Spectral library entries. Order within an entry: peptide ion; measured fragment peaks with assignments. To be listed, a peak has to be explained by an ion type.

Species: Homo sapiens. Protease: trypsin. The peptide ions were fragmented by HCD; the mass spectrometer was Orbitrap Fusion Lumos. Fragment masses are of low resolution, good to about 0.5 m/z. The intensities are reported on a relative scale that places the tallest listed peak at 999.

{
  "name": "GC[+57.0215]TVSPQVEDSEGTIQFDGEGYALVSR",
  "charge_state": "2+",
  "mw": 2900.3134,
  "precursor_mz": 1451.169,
  "ions": {"262.1": [235, "y2"], "301.0": [223, "b3-H2O"], "319.2": [112, "b3"], "361.2": [286, "y3"], "400.1": [179, "b4-H2O"], "474.2": [150, "y4"], "487.2": [103, "b5-H2O"], "505.4": [156, "b5"], "545.3": [119, "y5"], "708.4": [88, "y6"], "765.4": [450, "y7"], "766.3": [123, "y7 13C"], "829.5": [132, "b8"], "951.5": [999, "y9"], "952.5": [261, "y9 13C"], "1066.5": [483, "y10"], "1067.4": [119, "y10 13C"], "1073.5": [114, "b10"], "1199.3": [792, "y22 2+"], "1213.6": [663, "y11"], "1214.7": [320, "y11 13C"], "1242.8": [158, "y23 2+"], "1324.6": [198, "y12-NH3"], "1341.6": [971, "y12"], "1342.7": [406, "y12 13C"], "1454.8": [404, "y13"], "1455.9": [155, "y13 13C"], "1612.8": [524, "y15"], "1613.8": [170, "y15 13C"], "1741.9": [178, "y16"], "1828.9": [445, "y17"], "1829.9": [173, "y17 13C"], "1943.8": [149, "y18"], "1945.0": [184, "y18 13C"]}
}
Confidence: confident